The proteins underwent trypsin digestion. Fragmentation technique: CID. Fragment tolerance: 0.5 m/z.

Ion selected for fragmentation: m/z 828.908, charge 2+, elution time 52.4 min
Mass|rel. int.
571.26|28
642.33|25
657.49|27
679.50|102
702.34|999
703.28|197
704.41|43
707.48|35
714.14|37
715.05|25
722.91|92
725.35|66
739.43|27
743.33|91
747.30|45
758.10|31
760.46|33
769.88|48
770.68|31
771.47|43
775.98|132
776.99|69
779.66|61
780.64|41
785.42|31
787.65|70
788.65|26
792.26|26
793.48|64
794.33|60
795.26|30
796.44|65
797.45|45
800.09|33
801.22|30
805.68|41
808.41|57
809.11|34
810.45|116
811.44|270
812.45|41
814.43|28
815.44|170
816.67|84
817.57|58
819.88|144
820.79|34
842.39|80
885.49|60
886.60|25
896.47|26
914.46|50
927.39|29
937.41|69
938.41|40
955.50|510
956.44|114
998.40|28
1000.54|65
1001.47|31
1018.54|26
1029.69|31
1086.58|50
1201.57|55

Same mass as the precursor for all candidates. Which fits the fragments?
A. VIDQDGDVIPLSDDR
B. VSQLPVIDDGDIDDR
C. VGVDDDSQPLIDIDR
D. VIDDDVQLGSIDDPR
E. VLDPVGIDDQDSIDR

It is A, VIDQDGDVIPLSDDR. Compare the matched b and y ions: 12 for A, 2 for B, 2 for C, 7 for D and 3 for E.

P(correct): 99%
Fragment ions: 702.34: y6, 955.50: b9, 703.28: y6 isotope, 815.44: y7, 819.88: precursor-H2O(2+), 956.44: b9 isotope, 722.91: y13(2+), 743.33: b7, 842.39: b8, 937.41: b9-H2O, 725.35: b7-H2O, 1201.57: y11, 914.46: y8, 1086.58: y10, 571.26: b5, 814.43: a8, 896.47: y8-H2O